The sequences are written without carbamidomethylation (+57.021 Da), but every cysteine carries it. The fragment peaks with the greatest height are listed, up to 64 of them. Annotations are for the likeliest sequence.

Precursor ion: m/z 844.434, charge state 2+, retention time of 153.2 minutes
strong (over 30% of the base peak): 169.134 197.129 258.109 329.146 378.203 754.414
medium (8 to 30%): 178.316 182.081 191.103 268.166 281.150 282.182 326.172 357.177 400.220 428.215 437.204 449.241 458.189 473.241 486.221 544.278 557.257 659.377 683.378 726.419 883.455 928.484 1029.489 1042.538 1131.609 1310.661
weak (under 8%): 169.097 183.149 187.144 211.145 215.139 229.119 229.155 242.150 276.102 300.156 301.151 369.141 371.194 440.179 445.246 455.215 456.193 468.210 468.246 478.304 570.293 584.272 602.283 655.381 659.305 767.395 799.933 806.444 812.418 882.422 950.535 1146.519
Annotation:
y1	182.081
int AAV	242.150
b3	258.109
int APV	268.166
y2	281.150
int PIA	282.182
int AVE	300.156
a4	301.151
int VEP	326.172
b4	329.146
int DAAV	357.177
int AAVE	371.194
y3	378.203
a5	400.220
b5	428.215
y4	449.241
int EPID	455.215
int PIDF	473.241
int PIAPV	478.304
b6	557.257
int PIDFP	570.293
y6	659.377
int PIDFPI	683.378
b8	767.395
y7	806.444
b9	882.422
b10	1029.489
y10	1131.609
b13	1310.661
Suggested sequence: ADAAVEPIDFPIAPVY
Confidence: confident
Modified residues: none; Matched intensity: 55%; Backbone bonds with an ion: 11 of 15; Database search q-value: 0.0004; Precursor neutral mass: 1686.853 Da

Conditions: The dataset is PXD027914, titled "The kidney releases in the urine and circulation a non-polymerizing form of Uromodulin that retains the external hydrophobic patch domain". Organism(s): Homo sapiens. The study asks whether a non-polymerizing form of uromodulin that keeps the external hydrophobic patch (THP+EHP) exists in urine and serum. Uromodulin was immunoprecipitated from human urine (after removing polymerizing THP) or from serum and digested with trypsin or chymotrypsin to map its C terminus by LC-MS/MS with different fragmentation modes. Conditions of this sample: method: Orbitrap Fusion Lumos, chymotrypsin digest, EThcD. Proteins were proteolysed with chymotrypsin. Frag. method: HCD.